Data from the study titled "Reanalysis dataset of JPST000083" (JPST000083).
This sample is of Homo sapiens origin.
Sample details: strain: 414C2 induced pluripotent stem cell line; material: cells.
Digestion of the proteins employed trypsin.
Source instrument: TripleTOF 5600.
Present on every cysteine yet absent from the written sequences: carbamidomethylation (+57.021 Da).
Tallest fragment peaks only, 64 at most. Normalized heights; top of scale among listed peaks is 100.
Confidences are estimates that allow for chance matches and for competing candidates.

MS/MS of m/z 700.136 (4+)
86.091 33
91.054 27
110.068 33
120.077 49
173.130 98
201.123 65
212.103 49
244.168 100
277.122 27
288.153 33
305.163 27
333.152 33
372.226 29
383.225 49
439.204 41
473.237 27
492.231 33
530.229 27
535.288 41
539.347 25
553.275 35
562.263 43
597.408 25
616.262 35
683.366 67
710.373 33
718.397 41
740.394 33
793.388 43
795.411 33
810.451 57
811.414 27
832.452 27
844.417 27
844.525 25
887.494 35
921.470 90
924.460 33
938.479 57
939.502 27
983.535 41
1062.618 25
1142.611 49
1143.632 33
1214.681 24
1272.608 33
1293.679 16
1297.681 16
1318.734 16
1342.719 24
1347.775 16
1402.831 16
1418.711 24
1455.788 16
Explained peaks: 173.130: a_2+, 201.123: b_2+, 244.168: y_2+, 288.153: b_3+, 372.226: y_3+, 383.225: b_4-H2O+, 535.288: y_4+, 793.388: y_6-NH3+, 938.479: y_7+, 1142.611: y_19++, 1342.719: b_12+, 1455.788: y_12+
Leading candidate: SISLLCLEGLQKIFSAVQQFYQPK
Match probability: 90%
Mods: only the fixed ones
Monoisotopic mass: 2796.4884 Da
Explained intensity: 30%
Bonds covered: 8 of 23
Precursor neutral mass: 2796.515 Da
Residues the ladder does not order: S1-I2, C6-K12, I13-V17, Q18-F20, P23-K24